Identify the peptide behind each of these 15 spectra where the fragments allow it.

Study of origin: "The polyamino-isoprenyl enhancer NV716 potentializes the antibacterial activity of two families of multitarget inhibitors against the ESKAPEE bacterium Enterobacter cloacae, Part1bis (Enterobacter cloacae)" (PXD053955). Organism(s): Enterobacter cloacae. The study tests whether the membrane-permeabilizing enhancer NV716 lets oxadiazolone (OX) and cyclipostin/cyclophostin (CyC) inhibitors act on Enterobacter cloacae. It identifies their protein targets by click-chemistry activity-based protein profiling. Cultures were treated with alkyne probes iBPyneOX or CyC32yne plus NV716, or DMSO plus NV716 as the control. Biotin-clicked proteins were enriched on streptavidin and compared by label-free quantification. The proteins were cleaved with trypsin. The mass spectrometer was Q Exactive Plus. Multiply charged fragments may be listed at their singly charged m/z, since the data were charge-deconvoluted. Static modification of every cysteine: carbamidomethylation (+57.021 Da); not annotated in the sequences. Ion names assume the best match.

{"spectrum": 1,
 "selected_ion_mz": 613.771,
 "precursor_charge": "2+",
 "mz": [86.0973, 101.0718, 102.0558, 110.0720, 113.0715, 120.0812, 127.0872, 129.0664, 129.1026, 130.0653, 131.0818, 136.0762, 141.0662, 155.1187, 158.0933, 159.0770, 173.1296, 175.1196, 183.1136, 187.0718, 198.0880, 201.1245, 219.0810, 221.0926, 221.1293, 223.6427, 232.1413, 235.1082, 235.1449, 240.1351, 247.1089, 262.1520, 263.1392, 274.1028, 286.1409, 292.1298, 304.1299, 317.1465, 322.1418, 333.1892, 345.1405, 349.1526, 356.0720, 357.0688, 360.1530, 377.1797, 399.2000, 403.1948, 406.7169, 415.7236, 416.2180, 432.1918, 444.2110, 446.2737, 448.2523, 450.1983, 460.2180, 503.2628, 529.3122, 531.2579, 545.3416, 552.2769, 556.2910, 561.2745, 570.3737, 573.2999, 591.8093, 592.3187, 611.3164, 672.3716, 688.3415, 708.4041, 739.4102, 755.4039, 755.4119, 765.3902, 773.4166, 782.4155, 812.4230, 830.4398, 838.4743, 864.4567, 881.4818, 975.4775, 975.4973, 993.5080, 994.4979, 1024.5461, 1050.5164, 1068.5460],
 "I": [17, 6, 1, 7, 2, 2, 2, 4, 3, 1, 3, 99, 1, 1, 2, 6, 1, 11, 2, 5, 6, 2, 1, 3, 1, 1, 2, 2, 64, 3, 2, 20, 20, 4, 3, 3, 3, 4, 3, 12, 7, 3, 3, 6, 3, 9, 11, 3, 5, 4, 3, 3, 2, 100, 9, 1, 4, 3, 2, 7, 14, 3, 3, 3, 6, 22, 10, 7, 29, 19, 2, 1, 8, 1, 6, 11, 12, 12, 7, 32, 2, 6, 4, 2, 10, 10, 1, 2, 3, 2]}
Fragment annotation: none made
Candidate sequences: no peptide assigned

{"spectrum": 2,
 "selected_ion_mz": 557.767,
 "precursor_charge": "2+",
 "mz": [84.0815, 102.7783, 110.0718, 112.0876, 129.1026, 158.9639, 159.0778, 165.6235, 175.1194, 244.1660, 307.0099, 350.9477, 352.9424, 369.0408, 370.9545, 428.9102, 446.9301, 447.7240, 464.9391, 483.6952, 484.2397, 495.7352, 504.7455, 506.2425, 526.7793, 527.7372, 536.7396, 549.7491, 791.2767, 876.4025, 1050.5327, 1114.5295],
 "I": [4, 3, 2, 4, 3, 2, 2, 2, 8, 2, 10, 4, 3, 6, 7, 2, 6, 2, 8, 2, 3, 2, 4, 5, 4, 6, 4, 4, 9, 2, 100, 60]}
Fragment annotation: none made
Candidate sequences: unassigned

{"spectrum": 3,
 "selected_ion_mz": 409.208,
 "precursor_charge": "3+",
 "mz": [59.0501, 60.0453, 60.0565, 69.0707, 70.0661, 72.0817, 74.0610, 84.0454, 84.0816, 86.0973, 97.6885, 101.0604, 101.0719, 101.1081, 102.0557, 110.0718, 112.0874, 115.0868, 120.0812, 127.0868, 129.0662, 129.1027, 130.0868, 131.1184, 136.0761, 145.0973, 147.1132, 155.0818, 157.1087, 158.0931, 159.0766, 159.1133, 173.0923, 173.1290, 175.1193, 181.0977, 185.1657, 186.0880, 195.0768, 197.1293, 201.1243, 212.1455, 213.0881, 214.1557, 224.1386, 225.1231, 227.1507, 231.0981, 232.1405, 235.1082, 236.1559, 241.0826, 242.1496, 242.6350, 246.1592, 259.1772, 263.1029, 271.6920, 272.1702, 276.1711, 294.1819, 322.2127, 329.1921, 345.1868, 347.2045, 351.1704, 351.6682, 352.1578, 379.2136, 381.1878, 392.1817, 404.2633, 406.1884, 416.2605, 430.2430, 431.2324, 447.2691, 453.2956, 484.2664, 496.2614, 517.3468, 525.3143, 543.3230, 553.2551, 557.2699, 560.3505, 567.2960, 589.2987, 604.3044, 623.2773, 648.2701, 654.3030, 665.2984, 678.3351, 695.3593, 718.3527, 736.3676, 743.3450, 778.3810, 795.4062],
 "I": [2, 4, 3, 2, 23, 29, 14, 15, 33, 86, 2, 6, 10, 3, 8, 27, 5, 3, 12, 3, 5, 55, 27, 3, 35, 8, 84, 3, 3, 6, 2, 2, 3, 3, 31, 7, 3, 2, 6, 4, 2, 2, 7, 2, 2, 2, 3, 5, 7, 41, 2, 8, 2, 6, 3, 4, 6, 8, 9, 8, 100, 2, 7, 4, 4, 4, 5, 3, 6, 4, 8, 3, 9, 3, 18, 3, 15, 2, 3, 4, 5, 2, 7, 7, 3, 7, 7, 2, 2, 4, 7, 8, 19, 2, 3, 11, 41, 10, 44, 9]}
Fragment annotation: none made
Candidate sequences: unassigned

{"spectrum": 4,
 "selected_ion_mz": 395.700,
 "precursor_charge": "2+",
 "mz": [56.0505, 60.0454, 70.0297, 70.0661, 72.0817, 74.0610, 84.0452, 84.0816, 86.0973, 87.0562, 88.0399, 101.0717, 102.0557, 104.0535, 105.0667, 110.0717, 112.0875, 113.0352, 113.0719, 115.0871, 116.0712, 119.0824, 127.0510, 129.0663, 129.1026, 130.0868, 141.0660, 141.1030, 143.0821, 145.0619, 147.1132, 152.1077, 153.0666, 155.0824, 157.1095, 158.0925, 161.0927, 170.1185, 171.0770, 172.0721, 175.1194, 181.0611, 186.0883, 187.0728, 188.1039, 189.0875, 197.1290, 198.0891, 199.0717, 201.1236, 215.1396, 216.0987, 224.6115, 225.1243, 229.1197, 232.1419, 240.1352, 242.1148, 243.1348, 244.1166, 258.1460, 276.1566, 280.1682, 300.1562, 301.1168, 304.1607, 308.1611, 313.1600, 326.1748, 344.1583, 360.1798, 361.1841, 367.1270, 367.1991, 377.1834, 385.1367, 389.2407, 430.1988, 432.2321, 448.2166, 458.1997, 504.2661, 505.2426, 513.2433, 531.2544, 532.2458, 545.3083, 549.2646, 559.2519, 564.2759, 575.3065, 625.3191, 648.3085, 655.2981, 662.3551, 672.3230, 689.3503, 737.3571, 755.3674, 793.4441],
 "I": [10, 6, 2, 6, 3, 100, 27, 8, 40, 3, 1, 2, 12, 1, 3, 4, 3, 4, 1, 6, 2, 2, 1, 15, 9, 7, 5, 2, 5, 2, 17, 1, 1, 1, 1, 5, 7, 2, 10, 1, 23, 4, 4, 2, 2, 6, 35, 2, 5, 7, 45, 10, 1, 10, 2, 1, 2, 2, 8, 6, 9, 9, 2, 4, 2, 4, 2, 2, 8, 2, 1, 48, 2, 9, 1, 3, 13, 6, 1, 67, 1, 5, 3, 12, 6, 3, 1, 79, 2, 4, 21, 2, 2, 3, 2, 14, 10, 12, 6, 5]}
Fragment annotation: y1 (147.1132); y2 (276.1566); y3 (389.2407); y4 (504.2661); y5 (575.3065); y6 (689.3503); b2 (216.0987); y1-18 (129.1026); y1-17 (130.0868); y2-18 (258.1460); y6-17 (672.3230); b2-18 (198.0891); b2-17 (199.0717); b4-17 (385.1367); a1 (74.0610); a2 (188.1039); int ADL (300.1562); int NAD (301.1168); E-18 immonium (84.0452); K-17 immonium (84.0816); L/I immonium (86.0973); N immonium (87.0562); D immonium (88.0399); E immonium (102.0557)
Candidate sequences: {"TNADLEK": "98%"}
Intensity explained: 37%
Order not shown by the fragments: none

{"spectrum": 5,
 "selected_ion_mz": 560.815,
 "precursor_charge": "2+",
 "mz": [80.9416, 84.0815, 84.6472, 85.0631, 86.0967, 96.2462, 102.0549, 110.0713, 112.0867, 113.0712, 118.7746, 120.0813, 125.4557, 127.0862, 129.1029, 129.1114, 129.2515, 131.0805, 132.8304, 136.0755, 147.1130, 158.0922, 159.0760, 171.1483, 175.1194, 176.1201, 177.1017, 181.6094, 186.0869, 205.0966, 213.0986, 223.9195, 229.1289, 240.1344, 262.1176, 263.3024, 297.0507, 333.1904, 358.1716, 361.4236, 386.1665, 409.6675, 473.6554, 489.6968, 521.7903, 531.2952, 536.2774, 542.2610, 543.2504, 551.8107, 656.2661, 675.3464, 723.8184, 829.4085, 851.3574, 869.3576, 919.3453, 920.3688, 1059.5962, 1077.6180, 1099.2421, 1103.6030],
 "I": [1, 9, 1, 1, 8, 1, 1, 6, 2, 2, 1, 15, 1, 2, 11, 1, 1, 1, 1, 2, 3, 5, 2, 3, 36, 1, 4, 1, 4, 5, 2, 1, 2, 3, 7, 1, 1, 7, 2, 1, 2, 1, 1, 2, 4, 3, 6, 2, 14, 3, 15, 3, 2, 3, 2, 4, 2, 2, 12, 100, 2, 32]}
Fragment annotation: none made
Candidate sequences: none found

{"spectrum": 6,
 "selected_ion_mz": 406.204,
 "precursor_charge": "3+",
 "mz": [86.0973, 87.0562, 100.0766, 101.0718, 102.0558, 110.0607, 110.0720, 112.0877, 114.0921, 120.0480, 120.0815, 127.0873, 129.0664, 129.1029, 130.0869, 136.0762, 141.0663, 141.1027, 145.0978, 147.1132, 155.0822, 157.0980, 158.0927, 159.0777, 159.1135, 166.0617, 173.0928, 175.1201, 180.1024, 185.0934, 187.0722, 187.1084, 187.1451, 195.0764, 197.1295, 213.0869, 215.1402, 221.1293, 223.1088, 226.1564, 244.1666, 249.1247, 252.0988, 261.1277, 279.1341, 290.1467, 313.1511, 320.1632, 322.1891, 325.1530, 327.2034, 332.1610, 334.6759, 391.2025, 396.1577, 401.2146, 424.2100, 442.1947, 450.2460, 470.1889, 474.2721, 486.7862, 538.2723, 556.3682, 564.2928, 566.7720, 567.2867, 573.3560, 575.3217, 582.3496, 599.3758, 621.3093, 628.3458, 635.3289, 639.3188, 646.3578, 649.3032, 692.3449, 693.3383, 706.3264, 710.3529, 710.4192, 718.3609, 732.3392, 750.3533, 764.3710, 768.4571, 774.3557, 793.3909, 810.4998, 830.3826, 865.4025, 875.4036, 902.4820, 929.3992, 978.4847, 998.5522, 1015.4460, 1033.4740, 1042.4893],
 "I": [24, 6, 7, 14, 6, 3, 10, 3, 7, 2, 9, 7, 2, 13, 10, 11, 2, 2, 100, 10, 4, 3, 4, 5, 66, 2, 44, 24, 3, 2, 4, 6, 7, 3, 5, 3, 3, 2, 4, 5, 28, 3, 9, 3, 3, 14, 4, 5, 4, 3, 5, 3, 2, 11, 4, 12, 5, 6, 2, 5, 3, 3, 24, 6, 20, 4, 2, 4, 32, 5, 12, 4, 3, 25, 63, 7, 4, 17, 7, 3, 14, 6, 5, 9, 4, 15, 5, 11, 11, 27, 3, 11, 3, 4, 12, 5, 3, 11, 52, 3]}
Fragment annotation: none made
Candidate sequences: unassigned

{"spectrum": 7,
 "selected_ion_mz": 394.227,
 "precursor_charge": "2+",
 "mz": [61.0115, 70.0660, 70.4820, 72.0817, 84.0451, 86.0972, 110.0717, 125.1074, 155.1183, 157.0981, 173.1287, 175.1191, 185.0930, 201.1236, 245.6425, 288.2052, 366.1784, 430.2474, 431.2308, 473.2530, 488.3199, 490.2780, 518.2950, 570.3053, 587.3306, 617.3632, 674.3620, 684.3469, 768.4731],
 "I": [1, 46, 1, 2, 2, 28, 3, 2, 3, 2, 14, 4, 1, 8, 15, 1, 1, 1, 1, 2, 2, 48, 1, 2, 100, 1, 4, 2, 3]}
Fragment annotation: y1 (175.1191); y4 (490.2780); y4^2 (245.6425); y5 (587.3306); y6 (674.3620); b2 (201.1236); y4-17 (473.2530); y5-17 (570.3053); a2 (173.1287); int SP-28 (157.0981); int SP (185.0930); P immonium (70.0660); L/I immonium (86.0972)
Candidate sequences: {"LSPPAFR": "65%", "anything else": "35%"}

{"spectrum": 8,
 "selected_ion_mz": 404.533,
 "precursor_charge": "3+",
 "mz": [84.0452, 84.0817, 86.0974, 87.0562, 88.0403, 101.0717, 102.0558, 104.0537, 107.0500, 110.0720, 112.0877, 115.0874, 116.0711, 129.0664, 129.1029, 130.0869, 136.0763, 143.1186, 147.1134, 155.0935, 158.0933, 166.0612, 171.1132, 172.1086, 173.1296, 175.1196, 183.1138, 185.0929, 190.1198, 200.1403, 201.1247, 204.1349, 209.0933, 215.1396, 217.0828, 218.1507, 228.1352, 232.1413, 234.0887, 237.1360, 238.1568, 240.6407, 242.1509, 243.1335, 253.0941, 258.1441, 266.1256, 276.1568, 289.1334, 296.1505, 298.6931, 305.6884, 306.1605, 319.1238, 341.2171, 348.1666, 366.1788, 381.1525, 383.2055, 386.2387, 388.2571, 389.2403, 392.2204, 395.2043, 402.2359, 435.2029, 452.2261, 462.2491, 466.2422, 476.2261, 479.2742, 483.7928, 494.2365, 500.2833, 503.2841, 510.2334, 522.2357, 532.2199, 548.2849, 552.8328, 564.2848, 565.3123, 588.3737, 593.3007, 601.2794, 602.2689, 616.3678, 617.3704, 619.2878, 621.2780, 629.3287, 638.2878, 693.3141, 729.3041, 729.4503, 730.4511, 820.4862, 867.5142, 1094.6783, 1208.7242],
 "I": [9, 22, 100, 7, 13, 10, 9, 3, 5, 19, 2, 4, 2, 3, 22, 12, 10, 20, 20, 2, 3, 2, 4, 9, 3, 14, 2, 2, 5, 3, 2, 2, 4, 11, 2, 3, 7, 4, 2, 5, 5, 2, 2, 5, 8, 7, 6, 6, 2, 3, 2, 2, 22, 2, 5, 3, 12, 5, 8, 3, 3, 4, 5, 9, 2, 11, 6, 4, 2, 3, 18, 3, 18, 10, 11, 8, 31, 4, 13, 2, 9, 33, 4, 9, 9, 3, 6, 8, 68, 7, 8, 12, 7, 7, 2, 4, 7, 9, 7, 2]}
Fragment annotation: y1 (175.1196); y2 (306.1605); y3 (435.2029); y4 (522.2357); y5 (619.2878); b3 (366.1788); b4 (494.2365); b5 (593.3007); y1-17 (158.0933); y2-17 (289.1334); y5-18 (601.2794); b3-18 (348.1666); b4-18 (476.2261); b9-18^2 (510.2334); a2 (201.1247); a4 (466.2422); a5 (565.3123); int DHQ (381.1525); int HQVP (462.2491); E-18 immonium (84.0452); L/I immonium (86.0974); D immonium (88.0403); Q immonium (101.0717); E immonium (102.0558); M immonium (104.0537); H immonium (110.0720); R-17 immonium (112.0877)
Candidate sequences: {"LDHQVPSEMR": "99%"}
Intensity explained: 48%
Order not shown by the fragments: L1-H3

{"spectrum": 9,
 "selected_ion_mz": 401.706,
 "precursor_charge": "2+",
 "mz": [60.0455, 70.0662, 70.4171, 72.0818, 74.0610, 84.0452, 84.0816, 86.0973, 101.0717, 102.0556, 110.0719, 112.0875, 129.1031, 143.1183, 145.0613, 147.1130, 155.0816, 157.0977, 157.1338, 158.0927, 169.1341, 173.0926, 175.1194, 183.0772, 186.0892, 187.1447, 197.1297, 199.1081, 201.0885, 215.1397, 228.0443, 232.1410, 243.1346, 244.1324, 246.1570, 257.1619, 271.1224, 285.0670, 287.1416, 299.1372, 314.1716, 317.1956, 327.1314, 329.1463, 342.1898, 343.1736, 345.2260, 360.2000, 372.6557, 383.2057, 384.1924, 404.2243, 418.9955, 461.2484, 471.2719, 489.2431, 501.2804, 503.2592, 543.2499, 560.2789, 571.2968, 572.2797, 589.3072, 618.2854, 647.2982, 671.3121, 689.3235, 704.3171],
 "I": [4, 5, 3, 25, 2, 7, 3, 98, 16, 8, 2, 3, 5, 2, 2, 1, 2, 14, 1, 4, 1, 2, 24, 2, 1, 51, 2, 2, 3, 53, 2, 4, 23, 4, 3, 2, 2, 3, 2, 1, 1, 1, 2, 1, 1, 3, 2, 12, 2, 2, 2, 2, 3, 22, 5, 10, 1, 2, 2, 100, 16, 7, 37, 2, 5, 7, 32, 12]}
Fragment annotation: y1 (175.1194); y2 (232.1410); y3 (360.2000); y4 (489.2431); y5 (560.2789); y6 (689.3235); b2 (243.1346); b3 (314.1716); y1-17 (158.0927); y3-18 (342.1898); y3-17 (343.1736); y5-17 (543.2499); y6-18 (671.3121); a2 (215.1397); int EA-28 (173.0926); int EA-18 (183.0772); int QG (186.0892); int EA (201.0885); int AEQ (329.1463); E-18 immonium (84.0452); L/I immonium (86.0973); Q immonium (101.0717); E immonium (102.0556); R-17 immonium (112.0875)
Candidate sequences: {"LEAEQGR": "95%"}
Intensity explained: 61%
Order not shown by the fragments: none

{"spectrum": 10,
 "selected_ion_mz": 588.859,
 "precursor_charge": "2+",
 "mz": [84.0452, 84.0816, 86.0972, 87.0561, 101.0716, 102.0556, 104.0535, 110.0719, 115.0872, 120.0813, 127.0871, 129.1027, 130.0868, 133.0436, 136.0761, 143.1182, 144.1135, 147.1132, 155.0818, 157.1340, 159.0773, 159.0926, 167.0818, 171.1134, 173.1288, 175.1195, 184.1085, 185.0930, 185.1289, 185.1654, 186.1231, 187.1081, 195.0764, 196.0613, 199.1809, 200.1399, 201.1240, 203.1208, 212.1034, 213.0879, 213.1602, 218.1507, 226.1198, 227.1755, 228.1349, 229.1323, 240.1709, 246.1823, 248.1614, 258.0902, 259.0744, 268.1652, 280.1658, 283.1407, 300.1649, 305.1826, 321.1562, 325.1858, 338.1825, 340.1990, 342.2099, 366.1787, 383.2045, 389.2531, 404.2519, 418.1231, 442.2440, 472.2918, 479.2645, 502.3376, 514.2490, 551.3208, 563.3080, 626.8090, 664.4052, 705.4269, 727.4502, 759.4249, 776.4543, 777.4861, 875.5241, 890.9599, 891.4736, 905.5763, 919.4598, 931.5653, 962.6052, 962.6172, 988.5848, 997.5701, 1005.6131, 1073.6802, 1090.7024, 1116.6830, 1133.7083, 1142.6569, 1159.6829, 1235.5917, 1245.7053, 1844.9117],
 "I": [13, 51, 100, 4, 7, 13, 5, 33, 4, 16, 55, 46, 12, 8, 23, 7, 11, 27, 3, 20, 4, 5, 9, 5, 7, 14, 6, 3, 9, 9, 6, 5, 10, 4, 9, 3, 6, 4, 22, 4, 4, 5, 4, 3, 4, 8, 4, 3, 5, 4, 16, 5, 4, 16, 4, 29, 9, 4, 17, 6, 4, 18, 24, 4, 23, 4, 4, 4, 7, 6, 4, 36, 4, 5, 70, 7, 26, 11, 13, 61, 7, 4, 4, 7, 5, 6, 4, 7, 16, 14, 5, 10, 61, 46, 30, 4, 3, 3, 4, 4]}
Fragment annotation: y1 (147.1132); y3 (305.1826); y4 (404.2519); y5 (551.3208); b2 (200.1399); y1-18 (129.1027); y1-17 (130.0868); y2-18 (186.1231); y2-17 (187.1081); Q-17 immonium (84.0452); K-17 immonium (84.0816); L/I immonium (86.0972); Q immonium (101.0716); F immonium (120.0813)
Candidate sequences: {"KAGKIQFVTGK": "60%", "anything else": "40%"}

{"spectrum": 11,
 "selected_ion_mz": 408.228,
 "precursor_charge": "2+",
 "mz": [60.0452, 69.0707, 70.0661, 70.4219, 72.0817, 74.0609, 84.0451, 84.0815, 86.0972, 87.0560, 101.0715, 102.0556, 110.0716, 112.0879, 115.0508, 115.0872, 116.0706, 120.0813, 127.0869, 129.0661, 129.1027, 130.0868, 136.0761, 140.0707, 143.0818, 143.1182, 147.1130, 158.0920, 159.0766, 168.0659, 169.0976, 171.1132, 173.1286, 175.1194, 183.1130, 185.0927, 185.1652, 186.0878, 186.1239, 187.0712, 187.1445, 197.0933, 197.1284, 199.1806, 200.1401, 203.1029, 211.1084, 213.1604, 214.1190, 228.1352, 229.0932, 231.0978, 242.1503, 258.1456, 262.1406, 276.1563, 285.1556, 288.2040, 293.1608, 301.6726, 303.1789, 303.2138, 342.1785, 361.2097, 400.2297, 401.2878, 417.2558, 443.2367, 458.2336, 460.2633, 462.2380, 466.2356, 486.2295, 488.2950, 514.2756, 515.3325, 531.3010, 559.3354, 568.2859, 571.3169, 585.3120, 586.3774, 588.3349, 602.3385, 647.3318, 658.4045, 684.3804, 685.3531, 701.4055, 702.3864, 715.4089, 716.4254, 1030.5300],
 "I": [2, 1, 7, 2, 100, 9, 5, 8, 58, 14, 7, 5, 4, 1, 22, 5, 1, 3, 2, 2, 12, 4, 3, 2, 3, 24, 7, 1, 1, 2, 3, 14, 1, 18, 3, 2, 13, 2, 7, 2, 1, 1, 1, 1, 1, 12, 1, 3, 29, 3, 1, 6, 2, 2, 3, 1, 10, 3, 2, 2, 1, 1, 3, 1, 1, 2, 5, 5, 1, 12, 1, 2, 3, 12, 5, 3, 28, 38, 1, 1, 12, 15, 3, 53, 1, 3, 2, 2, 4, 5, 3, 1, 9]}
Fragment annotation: none made
Candidate sequences: not identified

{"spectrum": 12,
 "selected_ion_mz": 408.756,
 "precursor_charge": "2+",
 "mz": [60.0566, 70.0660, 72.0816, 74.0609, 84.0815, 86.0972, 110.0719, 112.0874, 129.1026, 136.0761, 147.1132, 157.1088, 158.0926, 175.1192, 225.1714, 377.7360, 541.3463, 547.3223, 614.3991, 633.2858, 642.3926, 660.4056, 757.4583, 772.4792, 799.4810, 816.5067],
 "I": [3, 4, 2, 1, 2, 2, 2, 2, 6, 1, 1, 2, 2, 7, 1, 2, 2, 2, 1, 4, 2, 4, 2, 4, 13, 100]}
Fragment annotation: y1 (175.1192); y5 (547.3223); y6 (660.4056); b5 (541.3463); b6 (642.3926); y1-18 (157.1088); y1-17 (158.0926); a6 (614.3991); precursor (816.5067); T immonium (74.0609); L/I immonium (86.0972); R-17 immonium (112.0874)
Candidate sequences: {"RLLTGTR": "80%", "RLGLTTR": "5%", "anything else": "15%"}

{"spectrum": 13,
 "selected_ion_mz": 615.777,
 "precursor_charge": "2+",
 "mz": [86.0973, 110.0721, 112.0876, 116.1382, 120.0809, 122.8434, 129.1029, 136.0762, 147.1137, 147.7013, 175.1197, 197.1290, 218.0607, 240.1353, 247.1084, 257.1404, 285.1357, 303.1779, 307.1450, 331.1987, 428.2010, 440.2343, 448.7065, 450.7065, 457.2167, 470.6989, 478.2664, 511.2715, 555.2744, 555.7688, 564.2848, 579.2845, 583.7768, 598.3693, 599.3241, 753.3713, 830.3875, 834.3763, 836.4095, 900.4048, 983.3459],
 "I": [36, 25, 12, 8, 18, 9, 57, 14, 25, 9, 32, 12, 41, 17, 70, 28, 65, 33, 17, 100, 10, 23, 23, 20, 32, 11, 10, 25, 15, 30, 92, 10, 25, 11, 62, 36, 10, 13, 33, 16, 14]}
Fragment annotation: y1 (175.1197); y2 (303.1779); y3 (440.2343); y4 (511.2715); y6 (753.3713); y7 (900.4048); y7^2 (450.7065); b2 (218.0607); y7-64 (836.4095); precursor-64^2 (583.7768); L/I immonium (86.0973); H immonium (110.0721); R-17 immonium (112.0876)
Candidate sequences: {"GCIM[+15.9949]QNAHQR": "99%"}
Intensity explained: 31%
Order not shown by the fragments: G1-C2, Q5-N6

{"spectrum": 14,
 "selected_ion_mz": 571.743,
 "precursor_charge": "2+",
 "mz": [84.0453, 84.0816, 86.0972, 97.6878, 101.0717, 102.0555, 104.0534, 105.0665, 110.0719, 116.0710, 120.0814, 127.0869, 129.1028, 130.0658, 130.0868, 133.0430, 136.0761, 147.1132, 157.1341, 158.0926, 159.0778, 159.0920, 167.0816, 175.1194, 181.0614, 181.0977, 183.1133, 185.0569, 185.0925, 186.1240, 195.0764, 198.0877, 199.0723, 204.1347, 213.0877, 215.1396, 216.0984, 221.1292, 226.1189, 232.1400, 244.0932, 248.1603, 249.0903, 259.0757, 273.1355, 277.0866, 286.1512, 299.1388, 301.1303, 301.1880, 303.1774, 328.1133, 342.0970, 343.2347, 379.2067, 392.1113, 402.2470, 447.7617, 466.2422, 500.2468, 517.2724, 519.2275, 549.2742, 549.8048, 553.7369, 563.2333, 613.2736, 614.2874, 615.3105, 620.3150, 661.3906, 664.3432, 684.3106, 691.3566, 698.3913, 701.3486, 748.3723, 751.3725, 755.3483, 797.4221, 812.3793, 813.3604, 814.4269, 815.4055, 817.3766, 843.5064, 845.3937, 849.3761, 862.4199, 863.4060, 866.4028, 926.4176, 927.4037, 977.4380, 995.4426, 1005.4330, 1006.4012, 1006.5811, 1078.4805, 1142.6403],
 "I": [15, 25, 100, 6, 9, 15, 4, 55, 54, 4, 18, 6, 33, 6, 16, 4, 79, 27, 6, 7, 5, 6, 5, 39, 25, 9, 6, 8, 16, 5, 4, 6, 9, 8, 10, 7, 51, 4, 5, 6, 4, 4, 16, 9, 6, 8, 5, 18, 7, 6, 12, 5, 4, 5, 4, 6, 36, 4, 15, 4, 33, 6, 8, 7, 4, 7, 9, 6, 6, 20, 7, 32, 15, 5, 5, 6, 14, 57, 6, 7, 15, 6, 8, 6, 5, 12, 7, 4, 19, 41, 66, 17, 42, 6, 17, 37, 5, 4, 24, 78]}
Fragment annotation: y1 (175.1194); y2 (303.1774); y3 (402.2470); y4 (517.2724); y5 (664.3432); y6 (751.3725); y7 (866.4028); y8 (995.4426); b2 (277.0866); b3 (392.1113); y1-17 (158.0926); y2-17 (286.1512); y4-17 (500.2468); y7-17 (849.3761); y8-18 (977.4380); b2-64 (213.0877); b2-18 (259.0757); b3-64 (328.1133); a2 (249.0903); precursor-17^2 (563.2333); E-18 immonium (84.0453); Q immonium (101.0717); E immonium (102.0555); M immonium (104.0534); F immonium (120.0814)
Candidate sequences: {"M[+15.9949]EDSFDVQR": "99%"}
Intensity explained: 28%
Order not shown by the fragments: none

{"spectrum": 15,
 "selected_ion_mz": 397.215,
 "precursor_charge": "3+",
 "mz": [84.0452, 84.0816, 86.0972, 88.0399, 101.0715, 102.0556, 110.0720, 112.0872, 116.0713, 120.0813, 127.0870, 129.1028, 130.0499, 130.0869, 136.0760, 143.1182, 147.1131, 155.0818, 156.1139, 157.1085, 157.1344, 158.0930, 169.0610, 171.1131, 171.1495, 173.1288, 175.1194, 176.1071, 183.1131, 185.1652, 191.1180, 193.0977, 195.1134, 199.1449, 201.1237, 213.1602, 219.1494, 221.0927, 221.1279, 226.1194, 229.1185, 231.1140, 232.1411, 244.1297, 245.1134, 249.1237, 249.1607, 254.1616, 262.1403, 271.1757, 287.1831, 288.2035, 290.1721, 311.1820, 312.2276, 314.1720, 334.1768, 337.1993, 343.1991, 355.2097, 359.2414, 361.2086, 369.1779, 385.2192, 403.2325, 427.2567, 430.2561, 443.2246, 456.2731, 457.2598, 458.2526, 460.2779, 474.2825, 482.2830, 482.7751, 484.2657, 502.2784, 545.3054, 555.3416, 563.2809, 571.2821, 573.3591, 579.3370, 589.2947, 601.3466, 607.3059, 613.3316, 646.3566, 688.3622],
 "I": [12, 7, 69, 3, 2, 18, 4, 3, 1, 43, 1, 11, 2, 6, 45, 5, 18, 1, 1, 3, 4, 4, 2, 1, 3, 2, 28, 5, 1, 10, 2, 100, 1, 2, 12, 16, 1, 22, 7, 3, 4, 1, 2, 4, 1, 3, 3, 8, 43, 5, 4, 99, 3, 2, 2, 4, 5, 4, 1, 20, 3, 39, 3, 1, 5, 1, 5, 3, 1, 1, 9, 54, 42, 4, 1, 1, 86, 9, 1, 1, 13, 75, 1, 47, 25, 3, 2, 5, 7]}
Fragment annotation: y1 (175.1194); y2 (288.2035); y3 (403.2325); y5 (589.2947); y6 (688.3622); b2 (254.1616); b3 (355.2097); b4 (502.2784); b5 (601.3466); y1-18 (157.1085); y1-17 (158.0930); y2-17 (271.1757); y3-18 (385.2192); y4-17 (443.2246); y5-18 (571.2821); b3-18 (337.1993); b4-18 (484.2657); a4 (474.2825); int VE-28 (201.1237); int TF-28 (221.1279); int VE (229.1185); int TF-18 (231.1140); int TF (249.1237); E-18 immonium (84.0452); L/I immonium (86.0972); D immonium (88.0399); E immonium (102.0556); R-17 immonium (112.0872); F immonium (120.0813)
Candidate sequences: {"RPTFVEGDIR": "99%"}
Intensity explained: 50%
Order not shown by the fragments: R1-P2, E6-G7